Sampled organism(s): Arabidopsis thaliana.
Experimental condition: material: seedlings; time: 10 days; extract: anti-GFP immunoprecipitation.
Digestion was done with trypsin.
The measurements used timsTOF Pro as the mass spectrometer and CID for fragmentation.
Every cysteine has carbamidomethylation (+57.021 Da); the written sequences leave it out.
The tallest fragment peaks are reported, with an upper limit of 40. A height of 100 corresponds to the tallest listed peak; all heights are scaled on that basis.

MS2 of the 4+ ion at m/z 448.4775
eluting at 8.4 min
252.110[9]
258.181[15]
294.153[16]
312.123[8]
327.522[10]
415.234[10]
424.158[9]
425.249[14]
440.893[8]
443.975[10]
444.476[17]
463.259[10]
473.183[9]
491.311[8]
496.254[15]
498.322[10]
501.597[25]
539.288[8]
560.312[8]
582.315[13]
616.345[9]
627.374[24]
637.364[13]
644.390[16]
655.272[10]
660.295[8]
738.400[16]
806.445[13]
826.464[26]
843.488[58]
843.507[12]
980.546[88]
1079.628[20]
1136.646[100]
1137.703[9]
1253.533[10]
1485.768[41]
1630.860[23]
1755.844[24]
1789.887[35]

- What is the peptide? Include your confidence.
  1. CKDNHGVHAQEALRR (confidence 99%)

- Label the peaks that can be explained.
  int. NH	252.110
y4 2+	258.181
y8 3+	327.522
prec-H2O 4+	443.975
y12 3+	463.259
y4-NH3	498.322
y13 3+	501.597
y10-NH3 2+	560.312
y5-NH3	627.374
y11 2+	637.364
y5	644.390
b5	655.272
y7-NH3	826.464
y7	843.488
y8	980.546
y9	1079.628
y10	1136.646
y13-NH3	1485.768
y14	1630.860

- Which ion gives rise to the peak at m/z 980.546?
  The ion at m/z 980.546 is y8, corresponding to the last 8 residues (HAQEALRR), charge 1+.

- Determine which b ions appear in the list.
  b5.

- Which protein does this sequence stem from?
  Large ribosomal subunit protein uL16x (RPL10C, Q93W22), residues 140 to 154 (not unique: other genes encoding it, 3).